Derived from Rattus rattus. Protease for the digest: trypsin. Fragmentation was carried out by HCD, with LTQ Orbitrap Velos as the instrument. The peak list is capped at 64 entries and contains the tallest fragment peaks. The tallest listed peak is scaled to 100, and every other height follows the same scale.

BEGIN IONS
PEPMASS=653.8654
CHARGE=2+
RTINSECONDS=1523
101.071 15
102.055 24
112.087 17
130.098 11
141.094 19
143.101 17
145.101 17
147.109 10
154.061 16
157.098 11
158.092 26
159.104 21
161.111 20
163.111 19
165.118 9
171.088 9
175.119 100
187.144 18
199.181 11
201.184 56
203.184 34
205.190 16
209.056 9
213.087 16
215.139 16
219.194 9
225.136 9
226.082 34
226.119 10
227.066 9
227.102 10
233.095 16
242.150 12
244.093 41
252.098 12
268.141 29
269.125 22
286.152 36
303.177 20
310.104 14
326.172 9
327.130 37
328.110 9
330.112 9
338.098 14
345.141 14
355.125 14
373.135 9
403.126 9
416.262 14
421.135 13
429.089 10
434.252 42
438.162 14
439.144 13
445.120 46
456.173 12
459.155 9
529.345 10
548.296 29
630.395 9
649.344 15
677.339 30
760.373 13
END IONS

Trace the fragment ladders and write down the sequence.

From precursor m/z 653.8654 and charge 2+, the neutral mass comes to 1305.716 Da.

y series | from C-terminus | start H2O + H+ (19.018):
y1 175.119: +156.101 = R
y2 303.177: +128.058 = Q
y3 416.262: +113.085 = L/I
y4 529.345: +113.083 = L/I
y5 630.395: +101.050 = T
Mass difference, last y ion to MH+: 676.33 = unidentified residues

Beginning at a proton (1.007), read the b ions from the N-terminus:
b1 434.252: +433.245 = E with the terminal +304.21
b2 548.296: +114.044 = N
b3 677.339: +129.043 = E

[+304.2054]-ENETLIQR is the matched peptide, and its calculated mass is 1305.720 Da. These steps cannot tell L from I.

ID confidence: 99%
What each peak is: 175.12 y1, 434.25 b1, 327.13 int. NET-H2O, 286.15 y2-NH3, 677.34 b3, 548.30 b2, 158.09 y1-NH3, 102.06 Imm-E, 303.18 y2, 112.09 Imm-R-NH3, 649.34 a3, 101.07 Imm-Q, 416.26 y3, 345.14 int. NET, 760.37 b4-H2O, 529.35 y4, 630.40 y5